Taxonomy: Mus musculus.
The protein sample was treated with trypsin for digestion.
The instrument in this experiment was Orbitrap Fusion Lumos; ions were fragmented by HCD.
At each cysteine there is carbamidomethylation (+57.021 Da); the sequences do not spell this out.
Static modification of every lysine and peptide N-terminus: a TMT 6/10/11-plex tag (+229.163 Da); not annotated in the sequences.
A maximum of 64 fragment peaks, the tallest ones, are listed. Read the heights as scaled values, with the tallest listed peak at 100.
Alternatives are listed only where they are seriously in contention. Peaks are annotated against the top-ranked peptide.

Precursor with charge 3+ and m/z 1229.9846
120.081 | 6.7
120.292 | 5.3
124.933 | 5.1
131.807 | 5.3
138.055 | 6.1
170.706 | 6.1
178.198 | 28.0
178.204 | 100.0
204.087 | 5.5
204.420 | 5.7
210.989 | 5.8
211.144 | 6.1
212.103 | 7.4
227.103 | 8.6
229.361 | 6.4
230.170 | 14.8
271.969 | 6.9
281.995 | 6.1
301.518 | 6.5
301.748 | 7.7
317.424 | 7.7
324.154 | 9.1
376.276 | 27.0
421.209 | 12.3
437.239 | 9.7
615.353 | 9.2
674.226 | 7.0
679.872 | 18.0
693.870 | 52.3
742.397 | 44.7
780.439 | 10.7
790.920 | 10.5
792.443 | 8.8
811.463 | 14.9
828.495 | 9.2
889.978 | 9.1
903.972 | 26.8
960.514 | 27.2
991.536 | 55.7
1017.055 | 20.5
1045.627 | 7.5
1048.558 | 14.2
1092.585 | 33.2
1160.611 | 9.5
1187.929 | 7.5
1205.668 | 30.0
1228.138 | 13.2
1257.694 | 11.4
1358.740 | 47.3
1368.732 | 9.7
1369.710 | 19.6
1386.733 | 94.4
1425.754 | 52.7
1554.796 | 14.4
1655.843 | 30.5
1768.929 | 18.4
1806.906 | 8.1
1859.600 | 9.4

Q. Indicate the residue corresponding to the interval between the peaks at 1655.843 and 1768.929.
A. It works out to 113.086, which fits leucine or isoleucine (L/I) (residue mass 113.084).

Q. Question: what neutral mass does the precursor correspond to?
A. 3686.932 Da, calculated as (m/z − 1.00728) × 3.

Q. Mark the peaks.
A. 780.439 y_6, 991.536 y_8, 1092.585 y_9, 1205.668 y_10, 1368.732 y_11, 1425.754 y_12, 1554.796 y_13, 1655.843 y_14, 1768.929 y_15, 828.495 b_5, 1257.694 b_9, 1386.733 b_10, 693.870 b_10^2+, 742.397 b_11^2+, 790.920 b_12^2+, 903.972 b_14^2+, 960.514 b_15^2+, 1017.055 b_16^2+, 1160.611 b_19^2+, 811.463 b_5-NH3, 1369.710 b_10-NH3, 1358.740 a_10, 211.144 internal-PI, 212.103 internal-PN, 227.103 internal-EP, 324.154 internal-EPP, 421.209 internal-EPPP, 437.239 internal-PPEL, 120.081 imm. F, 230.170 whole tag

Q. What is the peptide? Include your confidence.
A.
#1 INSQRPFNAEPPPELLTEGYITPNPIFFTR [99%]

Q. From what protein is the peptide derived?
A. Sulfite oxidase, mitochondrial (Suox, Q8R086), residues 189 to 218.

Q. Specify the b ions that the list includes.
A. b5, b9, b10, b11, b12, b14, b15, b16 and b19.